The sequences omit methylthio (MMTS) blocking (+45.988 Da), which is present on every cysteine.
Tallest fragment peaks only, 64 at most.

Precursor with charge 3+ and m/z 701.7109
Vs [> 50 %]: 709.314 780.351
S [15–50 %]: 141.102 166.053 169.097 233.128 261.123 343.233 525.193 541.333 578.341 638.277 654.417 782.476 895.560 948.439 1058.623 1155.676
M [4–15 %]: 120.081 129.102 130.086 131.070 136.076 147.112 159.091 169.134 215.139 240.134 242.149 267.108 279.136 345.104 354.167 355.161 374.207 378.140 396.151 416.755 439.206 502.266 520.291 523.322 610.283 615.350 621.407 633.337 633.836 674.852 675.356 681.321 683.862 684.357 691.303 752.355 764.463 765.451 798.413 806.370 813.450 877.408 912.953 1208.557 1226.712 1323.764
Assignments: 147.112 -> y1 | 343.233 -> y3 | 541.333 -> y5 | 654.417 -> y6 | 782.476 -> y7 | 895.560 -> y8 | 1058.623 -> y9 | 1155.676 -> y10 | 578.341 -> y10²⁺ | 1226.712 -> y11 | 1323.764 -> y12 | 267.108 -> b2 | 396.151 -> b3 | 525.193 -> b4 | 638.277 -> b5 | 709.314 -> b6 | 355.161 -> b6²⁺ | 780.351 -> b7 | 877.408 -> b8 | 439.206 -> b8²⁺ | 948.439 -> b9 | 1208.557 -> b11 | 129.102 -> y1-H2O | 130.086 -> y1-NH3 | 523.322 -> y5-H2O | 764.463 -> y7-H2O | 765.451 -> y7-NH3 | 378.140 -> b3-H2O | 691.303 -> b6-H2O | 610.283 -> a5 | 681.321 -> a6 | 752.355 -> a7 | 141.102 -> AP-CO internal | 169.097 -> AP internal | 233.128 -> PY-CO internal | 240.134 -> AAP internal | 242.149 -> IQ internal | 261.123 -> PY internal | 374.207 -> PYI internal | 502.266 -> PYIQ internal | 615.350 -> PYIQL internal | 136.076 -> imm(Y)
Sequences that fit:
1. HEEELAAPAPYIQLPTPVK | 0.99
Modifications: none | Molecular formula: C97H151N23O29 | Precursor error: +2.9 ppm | Explained intensity: 81% | Cleavages seen: 15 of 18 | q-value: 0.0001 | From protein: Biotin carboxylase (AXG93_669s1170, A0A176W9Z8) | Protein's organism: Marchantia polymorpha

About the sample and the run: The biological source of the sample is Marchantia polymorpha. Proteins were subjected to digestion with trypsin. Peptides were fragmented with HCD and the spectra were recorded on Orbitrap Exploris 480.